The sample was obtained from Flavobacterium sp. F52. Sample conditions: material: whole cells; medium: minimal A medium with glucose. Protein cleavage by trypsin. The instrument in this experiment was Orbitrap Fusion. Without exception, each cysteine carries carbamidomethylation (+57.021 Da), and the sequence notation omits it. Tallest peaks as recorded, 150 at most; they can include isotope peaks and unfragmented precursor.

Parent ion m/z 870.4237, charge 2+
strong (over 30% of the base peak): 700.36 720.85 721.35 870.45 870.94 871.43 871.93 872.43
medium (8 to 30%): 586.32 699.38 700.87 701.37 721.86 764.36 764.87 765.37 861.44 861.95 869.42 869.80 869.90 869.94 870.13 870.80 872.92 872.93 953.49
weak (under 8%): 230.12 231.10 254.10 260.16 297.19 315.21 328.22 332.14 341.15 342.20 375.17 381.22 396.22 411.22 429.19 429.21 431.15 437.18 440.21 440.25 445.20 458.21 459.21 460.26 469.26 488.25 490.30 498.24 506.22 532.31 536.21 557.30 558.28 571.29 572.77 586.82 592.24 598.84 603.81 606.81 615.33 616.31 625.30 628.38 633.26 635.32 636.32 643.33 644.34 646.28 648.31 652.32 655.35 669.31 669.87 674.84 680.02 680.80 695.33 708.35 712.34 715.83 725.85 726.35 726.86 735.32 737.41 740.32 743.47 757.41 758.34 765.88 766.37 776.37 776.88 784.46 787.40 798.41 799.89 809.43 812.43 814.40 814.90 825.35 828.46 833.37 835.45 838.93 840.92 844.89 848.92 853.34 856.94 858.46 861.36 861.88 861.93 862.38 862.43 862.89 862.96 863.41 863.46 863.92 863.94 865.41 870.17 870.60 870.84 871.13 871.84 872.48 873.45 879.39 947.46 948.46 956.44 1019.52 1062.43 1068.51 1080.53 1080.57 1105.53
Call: STWLFSATM[Oxidation]PQEVAR
Reliability: 0.90
Molecular formula: C77H118N20O24S
Monoisotopic mass: 1738.8349 Da
Precursor error: -1.2 ppm
Share of listed intensity explained: 4%
Bond coverage: 5 of 14
Precursor neutral mass: 1738.833 Da
Stretches of unproven order: S1-W3, S6-A7, T8-M9, P10-R15
Ions assigned: b3 = 375.17, b4 = 488.25, b5 = 635.32, b5 13C = 636.32, y12-NH3++ = 674.84, y6 = 699.38, y8 = 947.46, y8 13C = 948.46, y10 = 1105.53